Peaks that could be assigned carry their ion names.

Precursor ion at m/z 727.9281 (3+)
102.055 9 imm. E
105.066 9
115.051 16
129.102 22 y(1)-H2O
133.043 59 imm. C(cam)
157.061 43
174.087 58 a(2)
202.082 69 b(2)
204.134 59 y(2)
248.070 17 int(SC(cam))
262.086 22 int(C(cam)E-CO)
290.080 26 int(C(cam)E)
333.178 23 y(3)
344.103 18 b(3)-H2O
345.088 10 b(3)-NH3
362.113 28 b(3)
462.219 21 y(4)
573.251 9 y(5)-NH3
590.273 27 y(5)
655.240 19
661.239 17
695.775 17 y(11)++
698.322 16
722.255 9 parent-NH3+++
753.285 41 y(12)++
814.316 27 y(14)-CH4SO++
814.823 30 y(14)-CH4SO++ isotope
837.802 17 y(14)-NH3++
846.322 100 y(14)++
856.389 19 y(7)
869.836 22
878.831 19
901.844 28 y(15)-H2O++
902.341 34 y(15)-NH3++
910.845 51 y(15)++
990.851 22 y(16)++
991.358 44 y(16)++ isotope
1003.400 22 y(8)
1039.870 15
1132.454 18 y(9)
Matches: {"NSC(cam)EGEDEEEM(ox)EHQEEGK": "fairly high"}
Elemental formula: C82H124N24O42S2
Mass error: -5.6 ppm
Share of listed intensity explained: 84%
Species: Homo sapiens
Measured neutral mass: 2180.762 Da
Residues the ladder does not order: N1-S2, G5-E6, E12-H13, G17-K18

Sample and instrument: The sample was obtained from Homo sapiens. Conditions of this sample: method: Q Exactive, LC-MS/MS. The sample was digested using trypsin. The data were collected using HCD fragmentation.